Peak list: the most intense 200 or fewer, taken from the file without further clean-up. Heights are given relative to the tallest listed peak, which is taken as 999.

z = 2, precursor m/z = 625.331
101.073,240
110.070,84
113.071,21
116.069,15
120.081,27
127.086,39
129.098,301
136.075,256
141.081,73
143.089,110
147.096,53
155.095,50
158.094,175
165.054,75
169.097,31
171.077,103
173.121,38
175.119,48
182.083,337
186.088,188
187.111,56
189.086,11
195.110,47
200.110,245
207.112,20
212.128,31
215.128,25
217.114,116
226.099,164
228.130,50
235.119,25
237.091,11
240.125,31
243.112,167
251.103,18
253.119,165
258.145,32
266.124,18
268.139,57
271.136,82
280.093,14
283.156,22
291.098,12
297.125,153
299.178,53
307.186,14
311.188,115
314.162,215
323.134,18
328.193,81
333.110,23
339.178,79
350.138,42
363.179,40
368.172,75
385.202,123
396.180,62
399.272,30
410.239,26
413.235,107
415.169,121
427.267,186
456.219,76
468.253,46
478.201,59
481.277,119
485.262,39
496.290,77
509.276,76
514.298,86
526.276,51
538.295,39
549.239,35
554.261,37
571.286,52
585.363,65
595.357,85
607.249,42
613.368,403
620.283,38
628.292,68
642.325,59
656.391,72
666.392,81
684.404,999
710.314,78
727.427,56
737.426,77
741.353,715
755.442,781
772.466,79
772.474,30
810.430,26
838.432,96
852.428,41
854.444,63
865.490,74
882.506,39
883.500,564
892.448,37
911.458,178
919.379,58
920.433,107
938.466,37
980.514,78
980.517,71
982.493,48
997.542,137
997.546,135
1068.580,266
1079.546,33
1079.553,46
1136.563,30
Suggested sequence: KAQVSVAAQNAY
Posterior probability: 0.99
Molecular formula: C54H88N16O18
Explained intensity: 44%
Bonds covered: 8 of 11
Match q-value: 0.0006
Neutral mass: 1248.647 Da
Specificity: one end was not made by the enzyme
Assigned peaks: y1 at 182.083, y2 at 253.119, b4 at 427.267, b5 at 514.298, b6 at 613.368, b6²⁺ at 307.186, b7 at 684.404, b8 at 755.442, b9 at 883.500, b10 at 997.542, b11 at 1068.580, y3-NH3 at 350.138, b4-NH3 at 410.239, b5-H2O at 496.290, b6-H2O at 595.357, b7-H2O at 666.392, b8-H2O at 737.426, b9-H2O at 865.490, b10-NH3 at 980.517, b11-NH3²⁺ at 526.276, a4 at 399.272, int. NA-CO at 158.094, int. NA at 186.088, int. SVA at 258.145, immonium Y at 136.075

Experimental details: Digestion was done with trypsin.